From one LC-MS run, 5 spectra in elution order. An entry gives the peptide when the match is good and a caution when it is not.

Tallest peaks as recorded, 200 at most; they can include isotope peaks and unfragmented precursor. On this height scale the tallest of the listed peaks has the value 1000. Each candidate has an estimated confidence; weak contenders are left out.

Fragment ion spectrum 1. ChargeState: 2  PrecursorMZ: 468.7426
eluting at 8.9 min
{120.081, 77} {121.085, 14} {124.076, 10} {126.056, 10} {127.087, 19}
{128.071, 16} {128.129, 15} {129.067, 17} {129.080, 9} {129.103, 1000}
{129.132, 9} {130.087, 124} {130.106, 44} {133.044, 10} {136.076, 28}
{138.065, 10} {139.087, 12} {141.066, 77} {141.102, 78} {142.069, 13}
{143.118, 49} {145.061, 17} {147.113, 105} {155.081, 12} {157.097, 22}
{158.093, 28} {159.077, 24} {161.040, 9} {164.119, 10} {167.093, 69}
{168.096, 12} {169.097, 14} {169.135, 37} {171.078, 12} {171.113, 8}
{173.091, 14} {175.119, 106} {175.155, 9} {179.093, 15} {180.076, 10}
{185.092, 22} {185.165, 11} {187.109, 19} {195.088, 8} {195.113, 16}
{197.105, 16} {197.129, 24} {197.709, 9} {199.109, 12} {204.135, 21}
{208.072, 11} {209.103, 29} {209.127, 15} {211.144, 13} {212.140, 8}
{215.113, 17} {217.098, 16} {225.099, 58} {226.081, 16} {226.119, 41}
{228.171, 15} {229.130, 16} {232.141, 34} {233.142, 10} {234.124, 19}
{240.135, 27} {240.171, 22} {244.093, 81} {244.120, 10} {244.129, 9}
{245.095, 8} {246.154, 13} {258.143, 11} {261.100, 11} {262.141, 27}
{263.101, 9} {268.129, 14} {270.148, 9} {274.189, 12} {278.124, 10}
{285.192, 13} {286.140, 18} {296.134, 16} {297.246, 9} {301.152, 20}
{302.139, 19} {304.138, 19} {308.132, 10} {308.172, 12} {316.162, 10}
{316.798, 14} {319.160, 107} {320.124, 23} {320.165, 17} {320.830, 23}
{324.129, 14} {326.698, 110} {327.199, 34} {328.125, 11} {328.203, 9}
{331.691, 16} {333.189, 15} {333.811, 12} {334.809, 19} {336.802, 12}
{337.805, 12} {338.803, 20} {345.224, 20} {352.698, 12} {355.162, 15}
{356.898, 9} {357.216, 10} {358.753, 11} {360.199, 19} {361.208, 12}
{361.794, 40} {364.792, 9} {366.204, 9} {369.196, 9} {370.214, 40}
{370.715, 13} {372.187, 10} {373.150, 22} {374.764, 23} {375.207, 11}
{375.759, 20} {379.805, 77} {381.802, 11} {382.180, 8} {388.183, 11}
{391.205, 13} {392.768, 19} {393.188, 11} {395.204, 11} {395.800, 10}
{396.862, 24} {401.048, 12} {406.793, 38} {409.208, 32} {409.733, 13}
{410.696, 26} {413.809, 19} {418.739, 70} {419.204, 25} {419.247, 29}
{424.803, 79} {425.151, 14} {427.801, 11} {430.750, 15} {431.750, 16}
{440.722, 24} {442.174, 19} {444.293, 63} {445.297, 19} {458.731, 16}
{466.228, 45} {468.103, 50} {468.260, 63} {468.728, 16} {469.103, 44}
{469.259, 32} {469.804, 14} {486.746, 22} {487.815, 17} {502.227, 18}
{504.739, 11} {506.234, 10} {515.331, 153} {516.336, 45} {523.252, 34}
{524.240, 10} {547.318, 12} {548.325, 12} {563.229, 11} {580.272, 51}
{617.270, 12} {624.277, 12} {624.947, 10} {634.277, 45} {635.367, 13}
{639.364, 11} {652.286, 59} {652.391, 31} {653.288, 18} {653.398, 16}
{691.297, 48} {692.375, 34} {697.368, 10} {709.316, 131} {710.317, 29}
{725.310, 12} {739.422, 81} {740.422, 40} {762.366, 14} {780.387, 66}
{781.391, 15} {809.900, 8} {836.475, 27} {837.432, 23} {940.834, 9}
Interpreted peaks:
y1+	147.11
y2+	319.16
y3+	466.23
y4+	580.27
y5+	709.32
y5++	355.16
y6++	419.20
b2+	228.17
b3+	357.22
y1-H2O+	129.10
y1-NH3+	130.09
y2-H2O+	301.15
y5-H2O+	691.30
y6-NH3++	410.70
b2-NH3+	211.14
Imm-F	120.08
Imm-F isotope	121.09
y1-H2O+ isotope	130.11
y2+ isotope	320.17
y5+ isotope	710.32
Assignment: VKENFD[Carbamidomethyl]K - moderate, 75%

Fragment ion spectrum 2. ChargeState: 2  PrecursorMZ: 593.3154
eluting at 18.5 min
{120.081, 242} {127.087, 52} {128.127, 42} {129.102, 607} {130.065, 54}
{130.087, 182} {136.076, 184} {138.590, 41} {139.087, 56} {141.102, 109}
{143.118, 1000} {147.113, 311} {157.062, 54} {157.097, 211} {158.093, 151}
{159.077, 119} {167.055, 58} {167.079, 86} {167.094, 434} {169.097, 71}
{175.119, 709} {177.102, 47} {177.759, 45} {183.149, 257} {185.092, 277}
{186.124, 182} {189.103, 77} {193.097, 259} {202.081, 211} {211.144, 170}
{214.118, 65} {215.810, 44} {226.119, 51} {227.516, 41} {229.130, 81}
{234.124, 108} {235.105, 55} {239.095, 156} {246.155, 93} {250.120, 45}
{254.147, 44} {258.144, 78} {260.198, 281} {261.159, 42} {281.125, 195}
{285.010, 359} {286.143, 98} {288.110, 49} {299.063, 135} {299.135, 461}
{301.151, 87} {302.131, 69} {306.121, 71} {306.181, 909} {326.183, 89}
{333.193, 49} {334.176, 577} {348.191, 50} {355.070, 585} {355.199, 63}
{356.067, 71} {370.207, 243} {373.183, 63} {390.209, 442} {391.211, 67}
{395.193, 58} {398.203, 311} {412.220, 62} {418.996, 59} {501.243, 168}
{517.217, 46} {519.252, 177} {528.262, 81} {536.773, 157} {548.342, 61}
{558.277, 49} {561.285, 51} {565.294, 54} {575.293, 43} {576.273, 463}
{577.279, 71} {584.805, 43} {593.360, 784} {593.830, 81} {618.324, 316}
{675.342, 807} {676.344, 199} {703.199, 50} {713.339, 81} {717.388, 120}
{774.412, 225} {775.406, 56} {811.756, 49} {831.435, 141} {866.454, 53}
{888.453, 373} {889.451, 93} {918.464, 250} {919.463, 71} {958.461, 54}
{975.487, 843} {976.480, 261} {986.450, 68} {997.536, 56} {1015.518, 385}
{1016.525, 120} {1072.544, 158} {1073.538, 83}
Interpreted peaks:
y1+	175.12
y2+	246.16
y4+	390.21
y5+	576.27
y6+	675.34
y7+	774.41
y8+	888.45
y9+	975.49
y10+	1072.54
y10++	536.77
b2+	211.14
b4+	412.22
y1-NH3+	158.09
y2-NH3+	229.13
y4-NH3+	373.18
y9-NH3+	958.46
y10-NH3++	528.26
b4-NH3+	395.19
a2+	183.15
precursor-NH3++	584.81
PSN-H2O internal	281.13
PSN internal	299.14
SNV internal	301.15
PSNV internal	398.20
y4+ isotope	391.21
y5+ isotope	577.28
y6+ isotope	676.34
y8+ isotope	889.45
y10+ isotope	1073.54
Assignment: LPSNVVE[Carbamidomethyl]GSAR - moderate, 65%

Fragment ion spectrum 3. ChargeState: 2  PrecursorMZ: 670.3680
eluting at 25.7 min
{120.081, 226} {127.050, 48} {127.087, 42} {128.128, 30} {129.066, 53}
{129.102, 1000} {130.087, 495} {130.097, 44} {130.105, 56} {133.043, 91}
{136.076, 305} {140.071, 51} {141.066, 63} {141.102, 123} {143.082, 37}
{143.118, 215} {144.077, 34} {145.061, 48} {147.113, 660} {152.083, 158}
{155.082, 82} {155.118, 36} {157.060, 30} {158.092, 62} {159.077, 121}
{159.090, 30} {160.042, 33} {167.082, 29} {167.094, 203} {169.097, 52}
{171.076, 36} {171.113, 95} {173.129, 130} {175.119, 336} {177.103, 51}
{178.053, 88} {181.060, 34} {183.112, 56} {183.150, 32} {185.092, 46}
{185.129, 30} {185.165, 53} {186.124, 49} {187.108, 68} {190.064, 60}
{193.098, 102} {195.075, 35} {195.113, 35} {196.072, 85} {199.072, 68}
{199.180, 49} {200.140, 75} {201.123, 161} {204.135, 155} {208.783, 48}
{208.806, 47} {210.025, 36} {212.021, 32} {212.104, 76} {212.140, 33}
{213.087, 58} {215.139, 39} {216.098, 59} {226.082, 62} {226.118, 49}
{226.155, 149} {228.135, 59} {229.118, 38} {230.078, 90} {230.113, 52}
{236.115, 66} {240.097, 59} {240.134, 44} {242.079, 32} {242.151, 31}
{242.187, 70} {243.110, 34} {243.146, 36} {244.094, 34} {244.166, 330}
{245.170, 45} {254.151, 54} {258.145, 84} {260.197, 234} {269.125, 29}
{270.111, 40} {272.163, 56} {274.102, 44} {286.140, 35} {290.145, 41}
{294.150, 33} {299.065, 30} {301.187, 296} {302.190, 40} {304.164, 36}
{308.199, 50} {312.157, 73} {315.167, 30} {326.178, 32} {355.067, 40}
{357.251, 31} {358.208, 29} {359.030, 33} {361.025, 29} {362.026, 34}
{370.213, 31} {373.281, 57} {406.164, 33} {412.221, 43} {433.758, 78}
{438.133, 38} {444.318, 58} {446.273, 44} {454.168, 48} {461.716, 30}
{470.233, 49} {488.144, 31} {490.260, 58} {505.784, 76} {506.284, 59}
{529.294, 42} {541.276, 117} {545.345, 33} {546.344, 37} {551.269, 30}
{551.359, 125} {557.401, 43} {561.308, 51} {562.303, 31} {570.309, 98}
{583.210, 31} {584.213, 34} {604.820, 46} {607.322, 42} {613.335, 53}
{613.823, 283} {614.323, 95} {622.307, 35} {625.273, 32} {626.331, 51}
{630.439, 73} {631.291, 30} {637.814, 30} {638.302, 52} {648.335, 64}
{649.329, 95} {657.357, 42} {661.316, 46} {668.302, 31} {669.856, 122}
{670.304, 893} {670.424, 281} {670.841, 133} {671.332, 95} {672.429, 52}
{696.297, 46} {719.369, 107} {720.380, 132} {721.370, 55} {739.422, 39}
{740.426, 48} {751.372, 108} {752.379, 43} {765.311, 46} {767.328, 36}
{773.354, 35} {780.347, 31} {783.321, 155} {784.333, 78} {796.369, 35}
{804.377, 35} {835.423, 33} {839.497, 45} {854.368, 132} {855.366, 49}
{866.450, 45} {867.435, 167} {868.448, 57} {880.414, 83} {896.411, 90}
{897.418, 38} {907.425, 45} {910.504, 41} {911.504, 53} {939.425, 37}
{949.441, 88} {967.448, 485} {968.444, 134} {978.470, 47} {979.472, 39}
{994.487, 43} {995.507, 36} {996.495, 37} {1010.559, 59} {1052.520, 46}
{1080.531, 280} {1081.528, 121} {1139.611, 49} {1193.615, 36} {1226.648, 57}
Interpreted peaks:
y1+	147.11
y2+	260.20
y3+	373.28
y4+	444.32
y5+	557.40
y6+	672.43
y7++	433.76
y9+	1010.56
y9++	505.78
y10+	1139.61
y10++	570.31
y11+	1226.65
y11++	613.82
b2+	201.12
b6+	668.30
b7+	783.32
b8+	896.41
b9+	967.45
b10+	1080.53
b11+	1193.62
y1-H2O+	129.10
y1-NH3+	130.09
y2-H2O+	242.19
y11-H2O++	604.82
b2-H2O+	183.11
b3-H2O+	312.16
b7-H2O+	765.31
b9-H2O+	949.44
a2+	173.13
SEG internal	274.10
GSH[Carbamidomethyl]D internal	454.17
y1-H2O+ isotope	130.11
y9++ isotope	506.28
y11++ isotope	614.32
b8+ isotope	897.42
b9+ isotope	968.44
b10+ isotope	1081.53
Assignment: ISEGSH[Carbamidomethyl]DIALIK - moderate, 70%

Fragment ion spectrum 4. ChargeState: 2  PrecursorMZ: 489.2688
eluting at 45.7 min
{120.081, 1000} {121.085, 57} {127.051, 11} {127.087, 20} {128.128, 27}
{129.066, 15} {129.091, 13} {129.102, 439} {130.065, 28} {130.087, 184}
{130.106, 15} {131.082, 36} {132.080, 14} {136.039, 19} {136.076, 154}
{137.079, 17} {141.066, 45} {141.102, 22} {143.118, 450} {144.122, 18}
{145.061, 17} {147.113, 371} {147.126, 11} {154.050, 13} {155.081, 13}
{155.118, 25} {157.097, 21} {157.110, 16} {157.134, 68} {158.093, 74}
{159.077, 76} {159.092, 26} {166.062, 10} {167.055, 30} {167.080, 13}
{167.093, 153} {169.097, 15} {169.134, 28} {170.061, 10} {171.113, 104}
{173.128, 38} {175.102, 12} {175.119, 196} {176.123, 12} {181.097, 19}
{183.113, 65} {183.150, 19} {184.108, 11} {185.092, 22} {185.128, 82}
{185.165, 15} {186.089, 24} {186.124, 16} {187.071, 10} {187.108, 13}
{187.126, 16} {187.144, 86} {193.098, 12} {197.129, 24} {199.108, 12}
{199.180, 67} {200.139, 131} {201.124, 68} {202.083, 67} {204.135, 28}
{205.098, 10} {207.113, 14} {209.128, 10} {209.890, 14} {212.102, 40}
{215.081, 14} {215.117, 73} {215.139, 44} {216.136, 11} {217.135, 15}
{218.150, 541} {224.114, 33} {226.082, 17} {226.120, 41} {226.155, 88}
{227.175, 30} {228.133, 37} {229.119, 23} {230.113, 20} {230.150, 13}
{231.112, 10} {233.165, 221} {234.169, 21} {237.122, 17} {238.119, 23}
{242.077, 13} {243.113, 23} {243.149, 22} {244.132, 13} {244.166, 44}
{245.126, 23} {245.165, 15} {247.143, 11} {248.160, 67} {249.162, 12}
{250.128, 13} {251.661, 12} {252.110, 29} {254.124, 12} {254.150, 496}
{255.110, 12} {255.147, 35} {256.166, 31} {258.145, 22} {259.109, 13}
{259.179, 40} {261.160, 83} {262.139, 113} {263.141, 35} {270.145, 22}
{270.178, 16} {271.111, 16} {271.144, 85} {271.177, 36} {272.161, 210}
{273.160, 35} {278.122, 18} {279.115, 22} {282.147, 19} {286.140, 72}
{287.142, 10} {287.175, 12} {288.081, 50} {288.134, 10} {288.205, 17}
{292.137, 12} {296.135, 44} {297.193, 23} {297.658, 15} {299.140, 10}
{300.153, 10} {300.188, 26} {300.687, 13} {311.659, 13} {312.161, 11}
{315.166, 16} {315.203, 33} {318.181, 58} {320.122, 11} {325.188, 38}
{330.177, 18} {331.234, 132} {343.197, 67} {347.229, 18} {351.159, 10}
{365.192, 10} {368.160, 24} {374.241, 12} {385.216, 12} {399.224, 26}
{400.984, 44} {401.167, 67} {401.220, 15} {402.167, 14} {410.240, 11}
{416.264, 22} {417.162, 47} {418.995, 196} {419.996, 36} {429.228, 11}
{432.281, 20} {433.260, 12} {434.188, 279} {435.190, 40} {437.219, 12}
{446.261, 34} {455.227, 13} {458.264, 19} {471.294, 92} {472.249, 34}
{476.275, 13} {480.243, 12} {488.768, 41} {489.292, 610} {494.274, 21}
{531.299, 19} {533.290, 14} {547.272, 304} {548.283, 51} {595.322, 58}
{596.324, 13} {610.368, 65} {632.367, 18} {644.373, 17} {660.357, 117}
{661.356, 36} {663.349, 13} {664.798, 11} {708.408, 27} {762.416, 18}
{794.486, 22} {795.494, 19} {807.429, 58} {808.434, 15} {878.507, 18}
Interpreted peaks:
y1+	147.11
y2+	262.14
y3+	434.19
y4+	547.27
y5+	660.36
y6+	807.43
b2+	171.11
b3+	318.18
y1-H2O+	129.10
y1-NH3+	130.09
y2-H2O+	244.13
y3-NH3+	417.16
a2+	143.12
LFI internal	374.24
IID[Carbamidomethyl] internal	399.22
ID[Carbamidomethyl]D internal	401.17
Imm-F	120.08
Imm-F isotope	121.09
y1-H2O+ isotope	130.11
a2+ isotope	144.12
y2+ isotope	263.14
ID[Carbamidomethyl]D internal isotope	402.17
y3+ isotope	435.19
y5+ isotope	661.36
y6+ isotope	808.43
Assignment: GLFIID[Carbamidomethyl]DK - moderate, 70%

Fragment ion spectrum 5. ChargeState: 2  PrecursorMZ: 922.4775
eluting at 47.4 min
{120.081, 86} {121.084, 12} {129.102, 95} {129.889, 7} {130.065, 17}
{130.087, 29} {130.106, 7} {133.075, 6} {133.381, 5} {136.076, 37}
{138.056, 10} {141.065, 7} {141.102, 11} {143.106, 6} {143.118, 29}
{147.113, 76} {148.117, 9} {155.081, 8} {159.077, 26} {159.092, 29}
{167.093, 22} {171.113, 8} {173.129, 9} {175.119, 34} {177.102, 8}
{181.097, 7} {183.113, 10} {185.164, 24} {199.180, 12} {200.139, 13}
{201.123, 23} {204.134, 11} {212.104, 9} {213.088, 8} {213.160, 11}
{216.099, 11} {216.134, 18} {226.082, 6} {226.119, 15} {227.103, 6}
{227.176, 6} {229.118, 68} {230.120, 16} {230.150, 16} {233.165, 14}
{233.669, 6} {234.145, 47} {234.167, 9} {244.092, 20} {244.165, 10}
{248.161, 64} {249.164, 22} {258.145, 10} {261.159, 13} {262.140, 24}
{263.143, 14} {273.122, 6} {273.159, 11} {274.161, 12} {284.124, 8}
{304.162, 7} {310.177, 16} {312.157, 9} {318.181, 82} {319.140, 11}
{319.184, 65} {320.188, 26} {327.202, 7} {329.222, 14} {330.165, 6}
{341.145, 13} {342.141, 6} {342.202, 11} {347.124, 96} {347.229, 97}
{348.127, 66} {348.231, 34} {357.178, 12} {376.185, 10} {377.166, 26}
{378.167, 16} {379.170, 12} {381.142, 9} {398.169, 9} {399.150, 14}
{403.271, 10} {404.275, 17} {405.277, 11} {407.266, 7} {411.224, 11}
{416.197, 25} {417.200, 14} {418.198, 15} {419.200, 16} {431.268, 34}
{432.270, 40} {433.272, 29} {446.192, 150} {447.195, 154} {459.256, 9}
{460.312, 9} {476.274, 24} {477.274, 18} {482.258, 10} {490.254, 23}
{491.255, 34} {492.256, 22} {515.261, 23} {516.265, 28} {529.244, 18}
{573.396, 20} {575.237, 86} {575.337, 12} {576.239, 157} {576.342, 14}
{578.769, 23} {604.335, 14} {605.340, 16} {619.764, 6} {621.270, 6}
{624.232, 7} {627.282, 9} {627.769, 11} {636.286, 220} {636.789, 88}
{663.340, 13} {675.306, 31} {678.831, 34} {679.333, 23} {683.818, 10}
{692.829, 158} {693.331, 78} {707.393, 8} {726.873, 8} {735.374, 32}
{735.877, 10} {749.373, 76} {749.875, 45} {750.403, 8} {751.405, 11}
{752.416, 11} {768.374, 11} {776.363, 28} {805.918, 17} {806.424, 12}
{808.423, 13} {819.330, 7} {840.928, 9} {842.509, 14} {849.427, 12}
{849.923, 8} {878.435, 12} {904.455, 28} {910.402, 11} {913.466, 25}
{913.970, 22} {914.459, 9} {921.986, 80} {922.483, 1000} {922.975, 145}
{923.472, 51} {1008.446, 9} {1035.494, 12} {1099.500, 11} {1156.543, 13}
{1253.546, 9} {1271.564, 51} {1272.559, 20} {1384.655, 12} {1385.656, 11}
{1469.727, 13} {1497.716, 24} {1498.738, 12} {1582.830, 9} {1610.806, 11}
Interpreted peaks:
y1+	147.11
y2+	234.15
y3+	347.23
y4+	460.31
y5+	573.40
y11++	707.39
y13++	808.42
b2+	229.12
b7+	910.40
b8++	529.24
b9+	1156.54
b9++	578.77
b10+	1271.56
b10++	636.29
b11+	1384.66
b11++	692.83
b12+	1497.72
b12++	749.37
b13+	1610.81
b13++	805.92
b14++	849.43
y1-H2O+	129.10
y1-NH3+	130.09
y2-H2O+	216.13
y3-H2O+	329.22
b7-NH3++	447.20
b10-H2O+	1253.55
b10-H2O++	627.28
b10-NH3++	627.77
b11-H2O++	683.82
a2+	201.12
a13+	1582.83
precursor-H2O++	913.47
precursor++	922.48
LL-CO internal	199.18
LL internal	227.18
DLL internal	342.20
Imm-F	120.08
Imm-F isotope	121.08
y1+ isotope	148.12
b2+ isotope	230.12
y3+ isotope	348.23
b10++ isotope	636.79
b11++ isotope	693.33
b12++ isotope	749.88
b13++ isotope	806.42
b14++ isotope	849.92
precursor-H2O++ isotope	913.97
b10+ isotope	1272.56
b11+ isotope	1385.66
Assignment: VESDREH[Carbamidomethyl]FVDLLLSK - very weak, 35% / VESD[Carbamidomethyl]REHFVDLLLSK - very weak, 20% / VESDRE[Carbamidomethyl]HFVDLLLSK - very weak, 15%
The doubt is over which residue is modified.

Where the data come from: The protease used was trypsin. Peptides were fragmented with HCD and the spectra were recorded on Q Exactive HF.